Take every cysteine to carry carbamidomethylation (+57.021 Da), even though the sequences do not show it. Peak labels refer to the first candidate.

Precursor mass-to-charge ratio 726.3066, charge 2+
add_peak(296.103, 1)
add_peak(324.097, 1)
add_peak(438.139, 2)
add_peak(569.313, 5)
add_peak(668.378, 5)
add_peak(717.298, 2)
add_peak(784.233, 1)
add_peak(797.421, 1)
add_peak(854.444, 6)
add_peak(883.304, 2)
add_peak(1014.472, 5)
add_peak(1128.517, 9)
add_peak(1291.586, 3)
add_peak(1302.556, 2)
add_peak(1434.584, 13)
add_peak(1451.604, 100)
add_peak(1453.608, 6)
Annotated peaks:
1451.604,precursor
1128.517,y10
854.444,y8
1014.472,y9
569.313,y5
668.378,y6
1291.586,y11
883.304,b7
717.298,precursor-H2O²⁺
438.139,b3
324.097,b2
784.233,b6
296.103,a2
797.421,y7
Top candidate: CYNCGEVGHLSR
Reliability: near certain, 99%
Close rivals: none found
Modified residues: only the fixed ones | Molecular formula: C58H90N20O20S2 | Monoisotopic mass: 1450.6082 Da | Error: -6.6 ppm | Intensity explained: 87% | Backbone bonds with an ion: 7 of 11 | Protein match: CCHC-type domain-containing protein (PDIGIT_LOCUS4234, A0A9W4UA52) | Residues whose order the peaks leave open: G8-R12

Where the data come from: Sample species: Periconia digitata. The proteins were cleaved with trypsin. Measured on timsTOF Pro.